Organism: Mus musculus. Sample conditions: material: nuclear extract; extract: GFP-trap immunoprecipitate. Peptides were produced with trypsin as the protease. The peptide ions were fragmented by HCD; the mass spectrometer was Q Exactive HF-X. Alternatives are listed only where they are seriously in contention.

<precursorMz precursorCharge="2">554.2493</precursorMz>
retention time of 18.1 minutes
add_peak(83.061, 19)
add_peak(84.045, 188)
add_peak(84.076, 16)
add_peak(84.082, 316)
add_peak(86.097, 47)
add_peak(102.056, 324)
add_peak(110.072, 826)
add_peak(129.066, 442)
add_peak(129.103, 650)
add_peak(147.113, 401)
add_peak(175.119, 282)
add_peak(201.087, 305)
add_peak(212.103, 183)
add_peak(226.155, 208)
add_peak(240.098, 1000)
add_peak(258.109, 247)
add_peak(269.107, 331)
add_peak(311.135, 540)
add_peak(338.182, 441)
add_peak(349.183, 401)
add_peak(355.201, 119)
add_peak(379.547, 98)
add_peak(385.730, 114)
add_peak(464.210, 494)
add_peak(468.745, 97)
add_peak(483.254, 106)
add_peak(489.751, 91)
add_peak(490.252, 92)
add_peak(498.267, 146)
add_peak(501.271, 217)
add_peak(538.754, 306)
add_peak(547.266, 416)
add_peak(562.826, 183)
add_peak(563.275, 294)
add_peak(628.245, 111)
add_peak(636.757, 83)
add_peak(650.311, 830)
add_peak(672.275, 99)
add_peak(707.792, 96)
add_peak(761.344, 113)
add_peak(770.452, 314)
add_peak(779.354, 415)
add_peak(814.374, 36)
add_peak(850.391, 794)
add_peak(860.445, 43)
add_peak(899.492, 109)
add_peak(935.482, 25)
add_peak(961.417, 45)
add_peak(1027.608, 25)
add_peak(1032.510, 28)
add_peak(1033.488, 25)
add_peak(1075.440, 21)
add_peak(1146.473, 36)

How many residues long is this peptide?
Length: 10 residues.

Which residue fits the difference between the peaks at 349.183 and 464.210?
The interval measures 115.027 and matches aspartate (D), residue mass 115.027.

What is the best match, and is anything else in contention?
EQAESVDSSR, probability 0.99

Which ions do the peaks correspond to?
b2-H2O = 240.098, y6 = 650.311, y8 = 850.391, b3-H2O = 311.135, y4 = 464.210, y7 = 779.354, y3 = 349.183, a1 = 102.056, internal AE = 201.087, y5 = 563.275, y1 = 175.119, b2 = 258.109, imm(E-H2O) = 84.045, y7-H2O = 761.344, y9-NH3 = 961.417

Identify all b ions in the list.
b2.

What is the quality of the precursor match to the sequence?
Since the calculated m/z is 554.2493, the error works out to 0.0 ppm.